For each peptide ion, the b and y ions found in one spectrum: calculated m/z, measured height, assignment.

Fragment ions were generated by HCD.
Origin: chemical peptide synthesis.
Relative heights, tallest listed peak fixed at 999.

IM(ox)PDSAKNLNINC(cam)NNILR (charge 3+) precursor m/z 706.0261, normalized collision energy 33
175.119 200 (y1)
261.127 400 (b2)
288.203 90 (y2)
401.287 50 (y3)
515.330 60 (y4)
629.373 140 (y5)
743.401 140 (y12++)
778.920 30 (y13++)
789.404 300 (y6)
822.436 180 (y14++)
879.949 110 (y15++)
903.447 769 (y7)
928.476 999 (y16++)
1016.531 340 (y8)
1130.573 460 (y9)
1243.658 270 (y10)
1357.700 400 (y11)
1485.795 70 (y12)

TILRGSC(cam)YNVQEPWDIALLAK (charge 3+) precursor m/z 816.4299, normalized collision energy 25
147.113 30 (y1)
215.139 80 (b2)
218.150 80 (y2)
331.234 60 (y3)
444.318 50 (y4)
476.239 30 (b8++)
484.324 40 (b4)
513.803 619 (y9++)
515.355 100 (y5)
533.261 350 (b9++)
578.324 20 (y10++)
582.795 380 (b10++)
628.378 40 (b6)
628.439 70 (y6)
642.353 30 (y11++)
646.824 90 (b11++)
711.346 210 (b12++)
743.466 120 (y7)
788.408 100 (b7)
929.545 90 (y8)
951.472 140 (b8)
1002.486 10 (b17++)
1026.598 999 (y9)
1065.515 380 (b9)
1117.075 20 (y19++)
1155.641 300 (y10)
1164.583 300 (b10)
1283.699 190 (y11)
1292.642 90 (b11)
1382.768 20 (y12)
1421.684 180 (b12)

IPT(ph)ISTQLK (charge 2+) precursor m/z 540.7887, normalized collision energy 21
147.113 30 (y1)
211.144 50 (b2)
260.197 20 (y2)
392.158 60 (b3)
484.247 999 (y8++)
489.303 20 (y4)
505.242 30 (b4)
576.335 100 (y5)
689.419 60 (y6)
821.380 20 (b7)
870.433 70 (y7)
934.465 30 (b8)
967.486 60 (y8)